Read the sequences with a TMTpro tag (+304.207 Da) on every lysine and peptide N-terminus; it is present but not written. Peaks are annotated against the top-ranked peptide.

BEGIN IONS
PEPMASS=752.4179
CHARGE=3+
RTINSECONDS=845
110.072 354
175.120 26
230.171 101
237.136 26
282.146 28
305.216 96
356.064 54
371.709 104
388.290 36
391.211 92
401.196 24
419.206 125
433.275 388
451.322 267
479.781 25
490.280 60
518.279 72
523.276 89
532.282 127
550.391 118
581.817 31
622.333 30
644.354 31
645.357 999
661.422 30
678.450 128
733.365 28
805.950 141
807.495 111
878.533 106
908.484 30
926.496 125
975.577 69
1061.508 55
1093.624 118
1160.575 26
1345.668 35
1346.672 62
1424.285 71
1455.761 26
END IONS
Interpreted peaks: 451.32 y1 | 550.39 y2 | 678.45 y3 | 807.50 y4 | 878.53 y5 | 1093.62 y7 | 805.95 y12(2+) | 433.28 b1 | 645.36 b3 | 926.50 b6 | 532.28 b7(2+) | 581.82 b8(2+) | 661.42 y3-NH3 | 908.48 b6-H2O | 523.28 b7-H2O(2+) | 237.14 int(HV) | 282.15 int(PPS) | 419.21 int(PPSH) | 518.28 int(PPSHV) | 110.07 H immonium | 305.22 whole tag
Potential peptides:
1. QPDPPSHVSQAEQVK - 99%
Modifications: only the fixed ones; Elemental formula: C86[13C]14H161N23[15N]4O31; Matched intensity: 79%; Cleavages seen: 10 of 14; Species: Mus musculus

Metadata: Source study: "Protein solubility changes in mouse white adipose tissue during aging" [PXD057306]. organism=Mus musculus. Conditions of this sample: run type: fraction series; material: white adipose tissue; fraction: basic pH reverse phase fraction 19. The peptides result from digestion with trypsin. The mass spectrometer used was Q Exactive HF, with HCD as the fragmentation method.